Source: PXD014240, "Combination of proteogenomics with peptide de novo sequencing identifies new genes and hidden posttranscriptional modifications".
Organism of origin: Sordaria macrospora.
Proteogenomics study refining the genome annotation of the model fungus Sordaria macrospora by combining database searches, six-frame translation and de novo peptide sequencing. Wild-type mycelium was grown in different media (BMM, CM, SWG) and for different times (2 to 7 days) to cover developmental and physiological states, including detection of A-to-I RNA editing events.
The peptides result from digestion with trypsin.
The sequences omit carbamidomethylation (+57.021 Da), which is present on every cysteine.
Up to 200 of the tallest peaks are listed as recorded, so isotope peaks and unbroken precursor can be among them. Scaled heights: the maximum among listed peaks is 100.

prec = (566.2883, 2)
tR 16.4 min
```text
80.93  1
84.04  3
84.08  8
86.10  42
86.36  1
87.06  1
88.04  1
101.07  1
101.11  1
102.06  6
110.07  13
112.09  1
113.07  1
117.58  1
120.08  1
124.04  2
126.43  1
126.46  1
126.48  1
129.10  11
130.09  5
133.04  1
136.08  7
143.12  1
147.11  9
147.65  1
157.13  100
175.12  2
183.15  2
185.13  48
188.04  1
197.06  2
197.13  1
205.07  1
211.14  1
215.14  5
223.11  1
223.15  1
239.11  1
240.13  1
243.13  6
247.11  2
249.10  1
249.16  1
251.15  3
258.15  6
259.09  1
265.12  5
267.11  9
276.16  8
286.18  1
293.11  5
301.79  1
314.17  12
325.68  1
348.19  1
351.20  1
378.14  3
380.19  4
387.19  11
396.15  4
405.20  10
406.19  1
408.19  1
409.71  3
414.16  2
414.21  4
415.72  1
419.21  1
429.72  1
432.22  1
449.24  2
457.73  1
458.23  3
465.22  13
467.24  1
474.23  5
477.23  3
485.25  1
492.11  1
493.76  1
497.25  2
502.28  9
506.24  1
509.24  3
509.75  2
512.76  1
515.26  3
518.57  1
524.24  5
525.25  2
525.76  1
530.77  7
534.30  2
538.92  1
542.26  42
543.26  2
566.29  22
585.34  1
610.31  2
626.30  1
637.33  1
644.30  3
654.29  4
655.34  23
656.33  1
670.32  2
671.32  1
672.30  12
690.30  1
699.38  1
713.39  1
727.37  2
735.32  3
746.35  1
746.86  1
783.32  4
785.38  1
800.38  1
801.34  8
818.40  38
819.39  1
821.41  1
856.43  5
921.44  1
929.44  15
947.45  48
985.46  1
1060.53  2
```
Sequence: ALEYLHEEK 0.99
Formula: C51H78N12O17; Share of listed intensity explained: 84%; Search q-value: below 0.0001; Precursor neutral mass: 1130.562 Da
Matched peaks:
  157.13 a2
  185.13 b2
  947.45 y7
  542.26 y4
  86.10 immonium L/I
  818.40 y6
  655.34 y5
  566.29 parent++
  929.44 y7-H2O
  465.22 y7-H2O++
  110.07 immonium H
  314.17 b3
  129.10 y1-H2O
  387.19 y3-H2O
  405.20 y3
  267.11 int. HE
  147.11 y1
  84.08 immonium K-NH3
  276.16 y2
  136.08 immonium Y
  530.77 y8++
  243.13 int. LE
  258.15 y2-H2O
  102.06 immonium E
  474.23 y7++
  524.24 y4-H2O
  215.14 int. LE-CO
  265.12 int. EY-CO
  130.09 y1-NH3
  856.43 b7
  293.11 int. EY
  414.21 int. YLH
  380.19 int. LHE
  396.15 int. HEE
  378.14 int. HEE-H2O
  251.15 int. LH
  409.71 y6++
  84.04 immonium E-H2O
  477.23 b4
  509.24 int. LHEE
  525.25 y4-H2O iso1
  727.37 b6
  1060.53 y8
  543.26 int. EYLH
  406.19 int. LEY
  239.11 int. HE-CO
  699.38 a6
  249.10 int. HE-H2O
  637.33 y5-H2O
  101.11 immonium K
  985.46 b8
  286.18 a3
  223.15 int. LH-CO
  259.09 int. EE